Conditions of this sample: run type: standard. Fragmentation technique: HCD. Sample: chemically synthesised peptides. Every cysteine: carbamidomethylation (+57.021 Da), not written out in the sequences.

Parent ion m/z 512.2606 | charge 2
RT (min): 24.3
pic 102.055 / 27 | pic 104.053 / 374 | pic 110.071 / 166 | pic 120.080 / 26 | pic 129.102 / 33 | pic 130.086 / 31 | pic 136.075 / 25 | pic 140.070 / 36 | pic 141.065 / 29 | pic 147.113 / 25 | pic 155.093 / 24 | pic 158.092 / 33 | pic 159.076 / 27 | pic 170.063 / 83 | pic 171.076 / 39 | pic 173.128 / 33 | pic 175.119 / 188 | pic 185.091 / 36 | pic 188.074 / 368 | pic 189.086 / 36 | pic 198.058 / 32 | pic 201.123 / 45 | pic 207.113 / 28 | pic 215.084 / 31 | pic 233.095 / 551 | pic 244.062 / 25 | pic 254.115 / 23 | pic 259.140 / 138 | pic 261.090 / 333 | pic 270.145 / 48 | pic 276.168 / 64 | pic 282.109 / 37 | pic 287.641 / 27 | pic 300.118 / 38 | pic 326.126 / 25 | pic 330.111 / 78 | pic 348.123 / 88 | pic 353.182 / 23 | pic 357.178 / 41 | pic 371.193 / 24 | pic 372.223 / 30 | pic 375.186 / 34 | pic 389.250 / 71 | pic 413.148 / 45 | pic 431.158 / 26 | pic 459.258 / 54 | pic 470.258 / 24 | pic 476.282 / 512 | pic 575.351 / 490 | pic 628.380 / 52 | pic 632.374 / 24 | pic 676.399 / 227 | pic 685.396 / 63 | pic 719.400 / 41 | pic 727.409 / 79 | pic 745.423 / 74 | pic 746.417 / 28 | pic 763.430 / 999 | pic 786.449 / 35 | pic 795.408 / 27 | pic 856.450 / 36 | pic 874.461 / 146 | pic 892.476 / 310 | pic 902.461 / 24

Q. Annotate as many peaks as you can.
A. 175.12: y1 +R; 276.17: y2 +T; 389.25: y3 +I; 476.28: y4 +S; 575.35: y5 +V; 676.40: y6 +T; 763.43: y7 +S; 892.48: y8 +E; 261.09: b2 +ME; 348.12: b3 +S; 158.09: y1-NH3; 259.14: y2-NH3; 372.22: y3-NH3; 459.26: y4-NH3; 745.42: y7-H2O; 874.46: y8-H2O; 330.11: b3-H2O; 431.16: b4-H2O; 233.10: a2; 171.08: ST-H2O internal; 173.13: TV-CO internal; 189.09: ST internal; 201.12: TV internal; 375.19: STVS internal; 102.06: E immonium; 104.05: M immonium

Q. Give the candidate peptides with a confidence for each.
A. MESTVSITR - almost certain, 99%